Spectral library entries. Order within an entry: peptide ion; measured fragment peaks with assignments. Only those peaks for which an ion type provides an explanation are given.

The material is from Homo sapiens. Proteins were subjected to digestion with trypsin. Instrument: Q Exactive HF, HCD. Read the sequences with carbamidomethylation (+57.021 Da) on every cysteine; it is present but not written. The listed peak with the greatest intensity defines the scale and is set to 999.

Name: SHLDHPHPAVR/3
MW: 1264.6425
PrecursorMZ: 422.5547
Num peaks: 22
158.092 51 y1-NH3
175.119 203 y1
197.103 101 a2
207.088 41 b2-H2O
221.642 82 y4 2+
225.098 573 b2
257.161 45 y2-NH3
290.172 47 y5 2+
338.183 81 b3
338.698 111 y6 2+
345.224 70 y3
366.177 136 internal HLD
393.544 64 y10 3+
407.227 74 y7 2+
425.251 63 y4-NH3
442.277 999 y4
453.209 113 b4
521.285 78 y9 2+
562.273 96 a5
579.337 121 y5
590.269 120 b5
676.389 351 y6
Assignment confidence: confident

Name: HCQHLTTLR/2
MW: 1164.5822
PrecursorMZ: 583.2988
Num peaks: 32
133.043 54 immonium C(cam)
158.093 40 y1-NH3
175.119 358 y1
270.102 104 a2
289.096 57 internal CQ
298.097 780 b2
370.724 117 y6 2+
389.251 102 y3
408.144 247 b3-H2O
425.748 41 y7-H2O 2+
426.155 166 b3
426.241 47 y7-NH3 2+
430.695 61 b7-H2O 2+
490.298 291 y4
505.764 64 y8-H2O 2+
506.256 119 y8-NH3 2+
514.769 539 y8 2+
535.219 68 a4
539.236 65 internal CQHL
563.214 125 b4
574.292 84 prec-H2O 2+
574.786 94 prec-NH3 2+
603.382 400 y5
648.302 81 a5
676.295 81 b5
740.440 630 y6
759.332 42 b6-H2O
850.488 70 y7-H2O
851.475 101 y7-NH3
868.499 999 y7
1011.505 58 y8-NH3
1028.530 917 y8
Assignment confidence: confident

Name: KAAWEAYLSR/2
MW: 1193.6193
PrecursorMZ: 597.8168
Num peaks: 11
136.076 775 immonium Y
175.119 823 y1
183.113 193 b2-NH3
200.139 243 b2
254.150 247 b3-NH3
271.177 178 b3
609.338 428 y5
738.379 590 y6
924.456 495 y7
995.496 999 y8
1066.531 789 y9
Assignment confidence: confident

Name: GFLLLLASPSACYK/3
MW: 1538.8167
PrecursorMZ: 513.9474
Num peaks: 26
120.081 999 immonium F
129.102 223 y1-H2O
130.086 110 y1-NH3
136.076 322 immonium Y
147.113 97 y1
157.097 112 internal SP-CO
177.102 572 a2
185.092 63 internal SP
199.181 395 internal LL-CO
205.097 237 b2
227.175 414 internal LL
310.176 88 y2
318.181 260 b3
340.259 113 internal LLL
363.168 333 y6 2+
416.159 77 internal PSAC
431.265 77 b4
470.209 138 y3
541.243 143 y4
544.348 88 b5
628.276 359 y5
725.329 499 y6
812.360 148 y7
865.386 73 y8-H2O
883.400 209 y8
996.478 67 y9
Assignment confidence: confident